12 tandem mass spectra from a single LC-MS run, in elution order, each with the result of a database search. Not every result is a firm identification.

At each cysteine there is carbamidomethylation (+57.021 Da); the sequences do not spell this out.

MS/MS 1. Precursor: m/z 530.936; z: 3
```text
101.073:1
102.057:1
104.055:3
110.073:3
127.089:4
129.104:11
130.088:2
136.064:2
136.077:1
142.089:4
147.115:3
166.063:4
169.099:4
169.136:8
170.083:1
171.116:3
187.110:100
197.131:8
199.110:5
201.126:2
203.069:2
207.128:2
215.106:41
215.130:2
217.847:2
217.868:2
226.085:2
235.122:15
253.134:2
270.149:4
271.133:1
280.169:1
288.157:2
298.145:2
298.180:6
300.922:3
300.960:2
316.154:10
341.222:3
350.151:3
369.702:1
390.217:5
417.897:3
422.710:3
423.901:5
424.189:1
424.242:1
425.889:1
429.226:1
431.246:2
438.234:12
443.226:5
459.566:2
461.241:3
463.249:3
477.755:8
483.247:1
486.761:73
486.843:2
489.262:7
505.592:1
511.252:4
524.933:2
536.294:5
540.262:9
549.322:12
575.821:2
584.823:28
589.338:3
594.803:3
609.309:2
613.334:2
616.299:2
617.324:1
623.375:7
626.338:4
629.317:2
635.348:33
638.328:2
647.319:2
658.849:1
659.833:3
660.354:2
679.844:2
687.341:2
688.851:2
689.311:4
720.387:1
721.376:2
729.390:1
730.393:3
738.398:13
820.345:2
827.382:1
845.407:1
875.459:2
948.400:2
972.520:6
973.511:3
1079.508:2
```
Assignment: SDAKDVANEAKDQAK isolated at M+1, 80%
Identified fragments: 101.073 is imm. Q | 102.057 is imm. E | 129.104 is y1-H2O | 130.088 is y1-NH3 | 147.115 is y1 | 201.126 is y2-NH3 | 203.069 is b2 | 443.226 is y4-H2O | 461.241 is y4 | 463.249 is y13(3+) | 524.933 is precursor-NH3(3+) | 589.338 is y5 | 594.803 is y11(2+) | 616.299 is b6 | 658.849 is y12(2+) | 687.341 is b7

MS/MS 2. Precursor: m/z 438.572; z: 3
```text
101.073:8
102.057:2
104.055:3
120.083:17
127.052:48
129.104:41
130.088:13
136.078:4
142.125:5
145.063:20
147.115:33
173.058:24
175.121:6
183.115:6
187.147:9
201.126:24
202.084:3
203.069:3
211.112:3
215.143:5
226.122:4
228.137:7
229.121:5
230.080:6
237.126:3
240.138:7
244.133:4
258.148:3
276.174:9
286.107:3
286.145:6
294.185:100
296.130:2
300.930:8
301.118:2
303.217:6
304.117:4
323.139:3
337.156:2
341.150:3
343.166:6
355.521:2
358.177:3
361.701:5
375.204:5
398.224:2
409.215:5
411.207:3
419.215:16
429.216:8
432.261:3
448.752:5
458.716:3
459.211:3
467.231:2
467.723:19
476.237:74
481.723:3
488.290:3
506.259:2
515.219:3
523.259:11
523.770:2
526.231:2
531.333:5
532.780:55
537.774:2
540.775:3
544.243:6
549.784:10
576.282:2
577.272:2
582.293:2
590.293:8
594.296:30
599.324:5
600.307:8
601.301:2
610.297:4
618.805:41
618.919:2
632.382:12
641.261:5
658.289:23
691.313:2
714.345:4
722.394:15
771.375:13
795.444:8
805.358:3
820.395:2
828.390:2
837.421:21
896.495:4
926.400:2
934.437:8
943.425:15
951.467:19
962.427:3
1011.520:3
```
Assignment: LTSDTYTVEKR isolated at M+1, 90%
Identified fragments: 102.057 is imm. E | 136.078 is imm. Y | 175.121 is y1 | 187.147 is a2 | 215.143 is b2 | 303.217 is y2 | 398.224 is y6(2+) | 432.261 is y3 | 448.752 is y7(2+) | 506.259 is y8(2+) | 531.333 is y4 | 540.775 is y9-H2O(2+) | 549.784 is y9(2+) | 600.307 is y10(2+) | 632.382 is y5 | 795.444 is y6 | 896.495 is y7 | 1011.520 is y8

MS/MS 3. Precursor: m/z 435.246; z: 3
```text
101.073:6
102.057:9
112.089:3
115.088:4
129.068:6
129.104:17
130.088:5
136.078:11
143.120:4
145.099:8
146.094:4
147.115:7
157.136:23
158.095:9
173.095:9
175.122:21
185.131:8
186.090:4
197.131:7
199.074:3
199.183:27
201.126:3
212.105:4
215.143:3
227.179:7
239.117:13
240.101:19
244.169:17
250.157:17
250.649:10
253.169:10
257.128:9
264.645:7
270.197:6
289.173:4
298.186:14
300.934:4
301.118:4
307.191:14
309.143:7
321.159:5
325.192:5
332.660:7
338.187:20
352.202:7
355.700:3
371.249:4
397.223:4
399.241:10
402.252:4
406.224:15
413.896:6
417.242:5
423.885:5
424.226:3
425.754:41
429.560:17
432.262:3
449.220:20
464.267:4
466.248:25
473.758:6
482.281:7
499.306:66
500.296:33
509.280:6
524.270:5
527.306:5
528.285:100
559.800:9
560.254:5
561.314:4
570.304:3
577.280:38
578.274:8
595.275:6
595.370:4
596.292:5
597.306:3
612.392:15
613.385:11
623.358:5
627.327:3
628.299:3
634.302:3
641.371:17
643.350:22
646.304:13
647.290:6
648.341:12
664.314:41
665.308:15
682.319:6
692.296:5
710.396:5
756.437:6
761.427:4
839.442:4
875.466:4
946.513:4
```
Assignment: ALTAANLSEERK isolated at M+1, 90%
Identified fragments: 102.057 is imm. E | 112.089 is imm. R-NH3 | 129.104 is y1-H2O | 130.088 is y1-NH3 | 147.115 is y1 | 157.136 is a2 | 185.131 is b2 | 432.262 is y3 | 473.758 is y8(2+) | 509.280 is y9(2+) | 559.800 is y10(2+) | 648.341 is y5 | 761.427 is y6 | 875.466 is y7 | 946.513 is y8

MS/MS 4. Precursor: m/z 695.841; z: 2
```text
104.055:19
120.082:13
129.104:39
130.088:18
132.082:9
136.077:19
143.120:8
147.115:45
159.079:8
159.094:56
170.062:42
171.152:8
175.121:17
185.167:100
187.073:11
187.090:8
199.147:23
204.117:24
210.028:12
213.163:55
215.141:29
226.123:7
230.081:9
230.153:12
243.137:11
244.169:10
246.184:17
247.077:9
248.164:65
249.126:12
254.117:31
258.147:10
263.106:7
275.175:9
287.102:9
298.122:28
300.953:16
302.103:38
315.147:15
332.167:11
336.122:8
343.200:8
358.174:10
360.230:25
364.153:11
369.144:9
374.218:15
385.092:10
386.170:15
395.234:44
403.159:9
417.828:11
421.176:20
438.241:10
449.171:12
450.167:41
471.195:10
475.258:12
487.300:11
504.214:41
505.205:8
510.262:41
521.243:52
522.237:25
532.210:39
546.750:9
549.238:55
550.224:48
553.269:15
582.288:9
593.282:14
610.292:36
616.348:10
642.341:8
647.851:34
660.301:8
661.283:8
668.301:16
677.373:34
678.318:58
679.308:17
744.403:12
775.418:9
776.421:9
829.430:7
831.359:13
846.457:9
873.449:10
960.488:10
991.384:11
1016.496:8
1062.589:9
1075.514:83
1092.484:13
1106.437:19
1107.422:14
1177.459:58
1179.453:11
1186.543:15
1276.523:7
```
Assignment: WQN[Deamidated]SEQELAQR isolated at M+1, 90%
Identified fragments: 159.094 is imm. W | 175.121 is y1 | 298.122 is b2-NH3 | 315.147 is b2 | 374.218 is y3 | 487.300 is y4 | 593.282 is y10-H2O(2+) | 616.348 is y5 | 744.403 is y6 | 873.449 is y7 | 960.488 is y8 | 1075.514 is y9 | 1186.543 is y10-NH3

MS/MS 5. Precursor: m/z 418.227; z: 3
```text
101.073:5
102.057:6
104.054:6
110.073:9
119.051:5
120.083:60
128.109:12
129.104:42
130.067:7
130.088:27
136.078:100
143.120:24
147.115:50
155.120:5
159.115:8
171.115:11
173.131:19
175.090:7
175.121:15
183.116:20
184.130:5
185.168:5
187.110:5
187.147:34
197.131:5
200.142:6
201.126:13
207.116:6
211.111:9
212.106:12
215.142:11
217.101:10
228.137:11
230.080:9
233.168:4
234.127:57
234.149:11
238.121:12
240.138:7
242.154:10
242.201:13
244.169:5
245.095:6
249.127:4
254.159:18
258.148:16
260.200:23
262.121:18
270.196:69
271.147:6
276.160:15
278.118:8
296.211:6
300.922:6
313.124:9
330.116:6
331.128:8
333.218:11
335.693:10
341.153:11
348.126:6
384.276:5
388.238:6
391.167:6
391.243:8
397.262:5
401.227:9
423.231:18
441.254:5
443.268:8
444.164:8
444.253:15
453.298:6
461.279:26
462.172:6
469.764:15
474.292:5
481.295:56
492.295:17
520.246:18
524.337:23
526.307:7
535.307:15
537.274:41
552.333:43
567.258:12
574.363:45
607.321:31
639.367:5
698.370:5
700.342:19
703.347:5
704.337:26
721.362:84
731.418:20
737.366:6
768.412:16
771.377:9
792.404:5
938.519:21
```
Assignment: RLPNAYNFEK isolated at M+1, 99%
Identified fragments: 102.057 is imm. E | 120.083 is imm. F | 129.104 is y1-H2O | 130.088 is y1-NH3 | 136.078 is imm. Y | 147.115 is y1 | 175.121 is b3-H2O(2+) | 184.130 is b3(2+) | 242.201 is a2 | 258.148 is y2-H2O | 270.196 is b2 | 276.160 is y2 | 391.167 is int. NFE | 423.231 is y3 | 453.298 is a4 | 481.295 is b4 | 520.246 is y4-NH3 | 524.337 is a5 | 535.307 is b5-NH3 | 537.274 is y4 | 552.333 is b5 | 698.370 is b6-NH3 | 700.342 is y5 | 771.377 is y6

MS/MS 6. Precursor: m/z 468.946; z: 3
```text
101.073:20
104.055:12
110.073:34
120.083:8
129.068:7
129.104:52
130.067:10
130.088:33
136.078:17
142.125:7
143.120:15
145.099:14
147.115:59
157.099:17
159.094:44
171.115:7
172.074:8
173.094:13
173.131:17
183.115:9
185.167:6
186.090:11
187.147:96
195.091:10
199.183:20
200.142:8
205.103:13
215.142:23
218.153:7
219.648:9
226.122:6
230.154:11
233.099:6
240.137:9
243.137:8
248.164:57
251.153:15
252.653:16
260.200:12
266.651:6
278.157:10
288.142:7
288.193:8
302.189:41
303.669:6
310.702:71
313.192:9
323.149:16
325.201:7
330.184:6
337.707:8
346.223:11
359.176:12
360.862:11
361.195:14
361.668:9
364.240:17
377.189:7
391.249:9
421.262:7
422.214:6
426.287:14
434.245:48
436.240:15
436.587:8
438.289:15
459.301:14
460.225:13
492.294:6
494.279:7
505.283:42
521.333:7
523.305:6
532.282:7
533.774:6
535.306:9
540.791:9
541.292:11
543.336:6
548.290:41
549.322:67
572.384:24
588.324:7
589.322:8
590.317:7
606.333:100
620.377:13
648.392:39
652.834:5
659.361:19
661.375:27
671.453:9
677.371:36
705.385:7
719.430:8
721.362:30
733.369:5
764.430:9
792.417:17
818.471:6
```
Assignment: KAYNQQVLAQLK isolated at M+1, 80%
Identified fragments: 101.073 is imm. Q | 129.104 is y1-H2O | 130.088 is y1-NH3 | 136.078 is imm. Y | 147.115 is y1 | 183.115 is b2-NH3 | 200.142 is b2 | 230.154 is y4(2+) | 260.200 is y2 | 459.301 is y4 | 460.225 is b4-NH3 | 572.384 is y5 | 671.453 is y6 | 733.369 is b6

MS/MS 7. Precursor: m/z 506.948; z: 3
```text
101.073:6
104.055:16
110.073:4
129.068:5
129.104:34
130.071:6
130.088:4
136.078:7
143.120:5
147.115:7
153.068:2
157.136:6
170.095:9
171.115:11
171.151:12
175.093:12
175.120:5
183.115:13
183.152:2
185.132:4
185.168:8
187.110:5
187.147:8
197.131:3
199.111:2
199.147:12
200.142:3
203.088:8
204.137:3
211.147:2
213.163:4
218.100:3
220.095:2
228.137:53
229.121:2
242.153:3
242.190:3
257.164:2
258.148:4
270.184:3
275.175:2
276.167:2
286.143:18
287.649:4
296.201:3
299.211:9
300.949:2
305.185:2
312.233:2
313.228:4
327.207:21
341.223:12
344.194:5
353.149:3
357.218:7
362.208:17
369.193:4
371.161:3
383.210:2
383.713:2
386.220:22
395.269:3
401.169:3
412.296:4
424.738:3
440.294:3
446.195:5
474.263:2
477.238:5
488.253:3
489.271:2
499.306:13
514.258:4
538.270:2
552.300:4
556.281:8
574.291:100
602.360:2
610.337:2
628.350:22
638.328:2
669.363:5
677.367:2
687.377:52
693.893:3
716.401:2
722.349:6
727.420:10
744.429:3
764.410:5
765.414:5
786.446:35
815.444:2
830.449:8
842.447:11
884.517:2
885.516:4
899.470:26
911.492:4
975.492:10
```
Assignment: MAVIKPEM[Oxidation]DVIQK isolated at M+1, 85%
Identified fragments: 101.073 is imm. Q | 104.055 is imm. M | 129.104 is y1-H2O | 130.088 is y1-NH3 | 147.115 is y1 | 175.093 is a2 | 203.088 is b2 | 257.164 is y2-H2O | 258.148 is y2-NH3 | 275.175 is y2 | 488.253 is y8(2+) | 552.300 is y9(2+) | 602.360 is y5 | 693.893 is y12(2+) | 911.492 is y8-CH4SO | 975.492 is y8

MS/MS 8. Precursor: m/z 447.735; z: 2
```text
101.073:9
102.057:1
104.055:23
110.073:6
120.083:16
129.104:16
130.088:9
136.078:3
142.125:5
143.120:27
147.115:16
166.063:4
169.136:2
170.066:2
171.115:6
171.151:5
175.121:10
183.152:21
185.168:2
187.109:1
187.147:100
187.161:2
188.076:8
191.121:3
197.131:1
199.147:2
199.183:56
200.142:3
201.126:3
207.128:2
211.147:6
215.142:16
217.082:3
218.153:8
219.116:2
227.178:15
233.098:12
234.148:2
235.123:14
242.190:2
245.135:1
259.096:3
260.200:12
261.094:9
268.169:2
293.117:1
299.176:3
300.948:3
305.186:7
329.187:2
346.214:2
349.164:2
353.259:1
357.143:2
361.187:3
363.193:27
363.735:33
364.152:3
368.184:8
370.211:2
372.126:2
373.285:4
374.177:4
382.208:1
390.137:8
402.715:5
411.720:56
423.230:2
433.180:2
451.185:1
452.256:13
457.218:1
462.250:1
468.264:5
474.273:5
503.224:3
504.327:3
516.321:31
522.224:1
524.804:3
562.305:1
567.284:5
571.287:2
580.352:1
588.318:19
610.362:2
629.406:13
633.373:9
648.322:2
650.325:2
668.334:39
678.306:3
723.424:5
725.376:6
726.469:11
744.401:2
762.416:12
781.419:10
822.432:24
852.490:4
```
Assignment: MEEMILK isolated at M+1, 90%
Identified fragments: 102.057 is imm. E | 104.055 is imm. M | 129.104 is y1-H2O | 130.088 is y1-NH3 | 147.115 is y1 | 233.098 is a2 | 242.190 is y2-H2O | 260.200 is y2 | 261.094 is b2 | 372.126 is b3-H2O | 373.285 is y3 | 390.137 is b3 | 504.327 is y4 | 633.373 is y5 | 744.401 is y6-H2O | 762.416 is y6

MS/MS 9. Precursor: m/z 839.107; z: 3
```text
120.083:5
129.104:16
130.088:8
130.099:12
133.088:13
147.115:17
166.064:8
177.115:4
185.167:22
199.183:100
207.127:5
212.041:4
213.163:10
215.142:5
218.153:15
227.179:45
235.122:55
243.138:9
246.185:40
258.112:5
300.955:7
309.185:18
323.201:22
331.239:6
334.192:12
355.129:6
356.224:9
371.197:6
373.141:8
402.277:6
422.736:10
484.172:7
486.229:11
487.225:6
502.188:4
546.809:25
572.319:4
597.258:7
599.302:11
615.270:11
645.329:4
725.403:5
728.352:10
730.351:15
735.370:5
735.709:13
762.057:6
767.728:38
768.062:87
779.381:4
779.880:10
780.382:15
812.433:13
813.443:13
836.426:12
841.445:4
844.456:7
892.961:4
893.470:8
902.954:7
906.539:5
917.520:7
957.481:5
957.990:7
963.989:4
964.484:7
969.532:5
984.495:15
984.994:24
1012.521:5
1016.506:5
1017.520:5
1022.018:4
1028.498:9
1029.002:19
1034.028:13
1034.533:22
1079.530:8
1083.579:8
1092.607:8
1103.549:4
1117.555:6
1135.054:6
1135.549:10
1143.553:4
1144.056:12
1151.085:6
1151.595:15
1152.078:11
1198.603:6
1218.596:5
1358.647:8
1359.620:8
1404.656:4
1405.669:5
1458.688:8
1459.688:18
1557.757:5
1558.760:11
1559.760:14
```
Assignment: VIPHVYSSIIDATTGDTRPEDVK isolated at M+2, 90%
Identified fragments: 129.104 is y1-H2O | 130.088 is y1-NH3 | 147.115 is y1 | 185.167 is a2 | 213.163 is b2 | 246.185 is y2 | 422.736 is y7(2+) | 645.329 is y12(2+) | 725.403 is y6-H2O | 735.370 is y20(3+) | 735.709 is y20(3+) iso1 | 767.728 is y21(3+) | 768.062 is y21(3+) iso1 | 844.456 is y7 | 902.954 is y17(2+) | 963.989 is b18(2+) | 964.484 is b18(2+) iso1 | 984.495 is y18(2+) | 984.994 is y18(2+) iso1 | 1012.521 is b19(2+) | 1016.506 is y9 | 1034.028 is y19(2+) | 1034.533 is y19(2+) iso1 | 1117.555 is y10 | 1151.085 is y21(2+) | 1151.595 is y21(2+) iso1 | 1198.603 is y22-H2O(2+) | 1218.596 is y11 | 1404.656 is y13 | 1405.669 is y13 iso1

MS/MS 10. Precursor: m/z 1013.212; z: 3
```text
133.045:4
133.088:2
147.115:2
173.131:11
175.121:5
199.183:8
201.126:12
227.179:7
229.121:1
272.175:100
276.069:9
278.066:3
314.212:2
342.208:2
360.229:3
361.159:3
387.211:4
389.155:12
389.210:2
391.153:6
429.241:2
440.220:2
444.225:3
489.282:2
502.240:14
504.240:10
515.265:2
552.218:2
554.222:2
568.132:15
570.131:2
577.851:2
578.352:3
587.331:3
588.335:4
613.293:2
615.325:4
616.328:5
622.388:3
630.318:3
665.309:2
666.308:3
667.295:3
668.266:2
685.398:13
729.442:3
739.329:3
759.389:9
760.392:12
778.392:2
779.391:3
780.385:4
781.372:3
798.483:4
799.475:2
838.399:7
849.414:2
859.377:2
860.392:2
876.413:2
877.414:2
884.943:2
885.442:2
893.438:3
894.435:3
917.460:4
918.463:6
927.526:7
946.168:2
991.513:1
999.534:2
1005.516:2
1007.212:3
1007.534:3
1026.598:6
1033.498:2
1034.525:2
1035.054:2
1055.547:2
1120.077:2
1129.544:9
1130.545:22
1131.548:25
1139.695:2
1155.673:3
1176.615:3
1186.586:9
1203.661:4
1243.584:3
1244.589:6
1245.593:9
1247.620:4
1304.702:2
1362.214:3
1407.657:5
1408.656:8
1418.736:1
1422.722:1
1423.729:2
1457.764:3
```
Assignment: SLLDNSPQIAHKYEGDQLVELPVENVK isolated at M+2, 95%
Identified fragments: 147.115 is y1 | 173.131 is a2 | 201.126 is b2 | 314.212 is b3 | 360.229 is y3 | 429.241 is b4 | 613.293 is b6-NH3 | 630.318 is b6 | 685.398 is y6 | 798.483 is y7 | 838.399 is b8-NH3 | 884.943 is b16(2+) | 885.442 is b16(2+) iso1 | 927.526 is y8 | 1005.516 is b18(2+) | 1026.598 is y9 | 1176.615 is b11 | 1203.661 is y21(2+) | 1304.702 is b12

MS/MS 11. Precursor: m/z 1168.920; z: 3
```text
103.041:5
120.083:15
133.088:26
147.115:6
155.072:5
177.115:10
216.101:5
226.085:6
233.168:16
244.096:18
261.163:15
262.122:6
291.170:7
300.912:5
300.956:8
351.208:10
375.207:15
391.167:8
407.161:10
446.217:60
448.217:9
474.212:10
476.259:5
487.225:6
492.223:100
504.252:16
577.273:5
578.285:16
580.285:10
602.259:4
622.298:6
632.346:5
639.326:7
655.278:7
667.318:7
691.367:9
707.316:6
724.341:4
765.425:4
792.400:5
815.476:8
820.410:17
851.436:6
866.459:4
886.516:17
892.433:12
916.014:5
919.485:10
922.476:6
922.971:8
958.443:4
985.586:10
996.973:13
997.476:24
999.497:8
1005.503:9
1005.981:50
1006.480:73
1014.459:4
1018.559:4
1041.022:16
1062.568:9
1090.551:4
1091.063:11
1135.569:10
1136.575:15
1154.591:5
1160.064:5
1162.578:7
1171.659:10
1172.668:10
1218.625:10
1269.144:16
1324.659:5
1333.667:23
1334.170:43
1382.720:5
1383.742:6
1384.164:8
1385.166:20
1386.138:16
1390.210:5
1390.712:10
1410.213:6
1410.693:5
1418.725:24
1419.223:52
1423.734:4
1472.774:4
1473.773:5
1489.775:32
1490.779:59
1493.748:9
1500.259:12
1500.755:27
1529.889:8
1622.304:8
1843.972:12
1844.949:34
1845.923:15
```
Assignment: LFNEYGIETQQVAYDTNRDNLVVEIGTEGSK isolated at M+2, 99%
Identified fragments: 120.083 is imm. F | 147.115 is y1 | 233.168 is a2 | 261.163 is b2 | 291.170 is y3 | 375.207 is b3 | 391.167 is int. FNE | 407.161 is int. NEY | 476.259 is a4 | 487.225 is b4-NH3 | 504.252 is b4 | 578.285 is y6 | 639.326 is a5 | 667.318 is b5 | 691.367 is y7 | 707.316 is b6-NH3 | 724.341 is b6 | 820.410 is y8 | 866.459 is y16(2+) | 919.485 is y9 | 1005.503 is y18(2+) | 1018.559 is y10 | 1041.022 is y19(2+) | 1090.551 is y20(2+) | 1091.063 is y20(2+) iso1 | 1154.591 is y21(2+) | 1162.578 is precursor-NH3(3+) | 1218.625 is y22(2+) | 1269.144 is y23(2+) | 1324.659 is y24-H2O(2+) | 1333.667 is y24(2+) | 1334.170 is y24(2+) iso1 | 1390.210 is y25(2+) | 1390.712 is y25(2+) iso1 | 1410.213 is y26-NH3(2+) | 1418.725 is y26(2+) | 1419.223 is y26(2+) iso1 | 1493.748 is b13 | 1500.259 is y27(2+) | 1500.755 is y27(2+) iso1

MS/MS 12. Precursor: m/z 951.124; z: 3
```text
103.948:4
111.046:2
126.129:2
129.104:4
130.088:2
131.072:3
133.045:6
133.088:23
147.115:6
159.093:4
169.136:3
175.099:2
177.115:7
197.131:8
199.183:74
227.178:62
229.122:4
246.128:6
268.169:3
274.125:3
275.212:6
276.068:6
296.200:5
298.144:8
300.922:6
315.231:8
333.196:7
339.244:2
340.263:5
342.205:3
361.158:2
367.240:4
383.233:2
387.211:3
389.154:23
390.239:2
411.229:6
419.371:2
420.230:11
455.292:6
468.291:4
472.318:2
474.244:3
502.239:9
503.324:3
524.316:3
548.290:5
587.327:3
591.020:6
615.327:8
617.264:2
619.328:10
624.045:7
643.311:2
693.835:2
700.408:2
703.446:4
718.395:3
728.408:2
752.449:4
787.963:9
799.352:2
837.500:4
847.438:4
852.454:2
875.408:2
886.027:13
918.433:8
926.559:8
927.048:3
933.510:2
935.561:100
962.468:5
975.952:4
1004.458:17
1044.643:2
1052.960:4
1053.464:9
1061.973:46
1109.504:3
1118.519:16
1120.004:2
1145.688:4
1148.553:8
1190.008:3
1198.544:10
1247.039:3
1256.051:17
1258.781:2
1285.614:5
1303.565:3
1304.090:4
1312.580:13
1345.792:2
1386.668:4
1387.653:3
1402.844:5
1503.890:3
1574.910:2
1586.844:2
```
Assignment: LILDCLN[Deamidated]GDSTNFTHWDEVAQSWK isolated at M+1, 90%
Identified fragments: 129.104 is y1-H2O | 130.088 is y1-NH3 | 133.045 is imm. C(cam) | 147.115 is y1 | 159.093 is imm. W | 199.183 is a2 | 227.178 is b2 | 229.122 is int. LD | 246.128 is int. CL-CO | 274.125 is int. CL | 276.068 is int. DC | 333.196 is y2 | 340.263 is b3 | 342.205 is int. ILD | 389.154 is int. LDC | 420.230 is y3 | 455.292 is b4 | 502.239 is int. ILDC | 548.290 is y4 | 587.327 is a5 | 615.327 is b5 | 619.328 is y5 | 643.311 is y10(2+) | 693.835 is y11(2+) | 718.395 is y6 | 728.408 is b6 | 847.438 is y7 | 918.433 is y15(2+) | 962.468 is y8 | 975.952 is y16(2+) | 1004.458 is y17(2+) | 1052.960 is y18-H2O(2+) | 1053.464 is y18-NH3(2+) | 1061.973 is y18(2+) | 1109.504 is y19-H2O(2+) | 1118.519 is y19(2+) | 1148.553 is y9 | 1190.008 is y20-NH3(2+) | 1198.544 is y20(2+) | 1247.039 is y21-H2O(2+) | 1256.051 is y21(2+) | 1285.614 is y10 | 1304.090 is y22-NH3(2+) | 1312.580 is y22(2+) | 1386.668 is y11

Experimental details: The sample: material: bacterial cells; medium: meat simulation medium; time: exponential growth phase. Proteins were proteolysed with trypsin. MS instrument: Q Exactive HF-X | fragmentation: HCD.